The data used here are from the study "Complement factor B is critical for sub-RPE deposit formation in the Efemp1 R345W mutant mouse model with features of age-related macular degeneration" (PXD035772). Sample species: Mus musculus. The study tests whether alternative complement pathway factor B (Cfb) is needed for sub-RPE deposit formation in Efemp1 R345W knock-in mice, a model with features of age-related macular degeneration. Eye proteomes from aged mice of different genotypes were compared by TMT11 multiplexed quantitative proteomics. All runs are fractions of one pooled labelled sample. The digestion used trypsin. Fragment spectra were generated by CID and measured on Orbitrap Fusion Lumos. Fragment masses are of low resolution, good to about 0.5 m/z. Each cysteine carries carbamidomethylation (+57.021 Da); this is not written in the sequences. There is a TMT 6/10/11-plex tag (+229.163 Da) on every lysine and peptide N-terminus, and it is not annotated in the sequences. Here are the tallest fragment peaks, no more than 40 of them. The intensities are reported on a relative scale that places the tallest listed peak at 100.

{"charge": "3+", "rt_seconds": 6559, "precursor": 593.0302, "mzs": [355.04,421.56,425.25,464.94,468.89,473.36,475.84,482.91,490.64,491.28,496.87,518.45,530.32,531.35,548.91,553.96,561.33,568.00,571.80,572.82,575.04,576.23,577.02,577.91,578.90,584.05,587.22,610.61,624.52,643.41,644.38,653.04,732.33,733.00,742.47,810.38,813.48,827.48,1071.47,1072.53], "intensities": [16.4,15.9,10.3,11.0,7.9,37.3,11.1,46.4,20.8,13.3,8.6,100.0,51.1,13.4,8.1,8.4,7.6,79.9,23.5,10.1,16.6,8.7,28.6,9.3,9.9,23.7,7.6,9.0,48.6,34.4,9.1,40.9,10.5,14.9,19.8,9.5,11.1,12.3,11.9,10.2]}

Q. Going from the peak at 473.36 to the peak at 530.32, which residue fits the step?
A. The interval measures 56.96 and matches glycine (G), residue mass 57.02.

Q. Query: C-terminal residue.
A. Lysine (K).

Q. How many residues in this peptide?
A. 12 amino acid residues.

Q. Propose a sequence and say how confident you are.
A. {"QLEQVHAVIGPK": "98%"}

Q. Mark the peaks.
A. 473.36 is y(2); 475.84 is y(7)^2+; 482.91 is b(6)^2+; 518.45 is b(7)^2+; 530.32 is y(3); 531.35 is y(3) M+1; 568.00 is b(8)^2+; 587.22 is precursor-H2O^3+; 624.52 is b(9)^2+; 643.41 is y(4); 644.38 is y(4) M+1; 653.04 is b(10)^2+; 742.47 is y(5); 810.38 is b(5)-NH3; 813.48 is y(6); 827.48 is b(5)

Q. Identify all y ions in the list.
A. y2, y3, y4, y5, y6 and y7.

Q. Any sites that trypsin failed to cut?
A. Missed sites: 0.